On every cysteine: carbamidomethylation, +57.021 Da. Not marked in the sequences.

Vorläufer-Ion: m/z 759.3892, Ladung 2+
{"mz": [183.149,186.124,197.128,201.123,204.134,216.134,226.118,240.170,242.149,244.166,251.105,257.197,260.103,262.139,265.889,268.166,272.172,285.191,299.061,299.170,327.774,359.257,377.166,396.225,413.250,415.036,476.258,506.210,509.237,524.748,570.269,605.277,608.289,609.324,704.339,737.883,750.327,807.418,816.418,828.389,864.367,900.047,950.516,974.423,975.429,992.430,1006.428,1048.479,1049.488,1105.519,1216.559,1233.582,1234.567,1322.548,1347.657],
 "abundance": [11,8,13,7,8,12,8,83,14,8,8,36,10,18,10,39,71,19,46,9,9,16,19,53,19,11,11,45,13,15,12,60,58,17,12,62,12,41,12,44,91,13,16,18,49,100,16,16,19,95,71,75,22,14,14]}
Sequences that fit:
1) (carb)-KLQIQCVVEDDK (confidence 98%)
Modified residues: carbamylation on the N-terminus | Monoisotopic mass: 1516.7555 Da | Precursor error: +5.5 ppm | Explained intensity: 52% | Precursor neutral mass: 1516.764 Da
Peak labels: 242.149 -> int LQ | 257.197 -> a2 | 262.139 -> y2 | 268.166 -> b2-17 | 285.191 -> b2 | 377.166 -> y3 | 396.225 -> b3-17 | 413.250 -> b3 | 506.210 -> y4 | 605.277 -> y5 | 608.289 -> y10-18^2 | 704.339 -> y6 | 864.367 -> y7 | 974.423 -> y8-18 | 992.430 -> y8 | 1105.519 -> y9 | 1216.559 -> y10-17 | 1233.582 -> y10

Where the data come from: Origin (species): Homo sapiens. Conditions of this sample: material: cell lysate tryptic digest; method: 1D RP UHPLC-MS/MS, 480 min gradient. Digestion protease: trypsin. How were the ions fragmented? By HCD.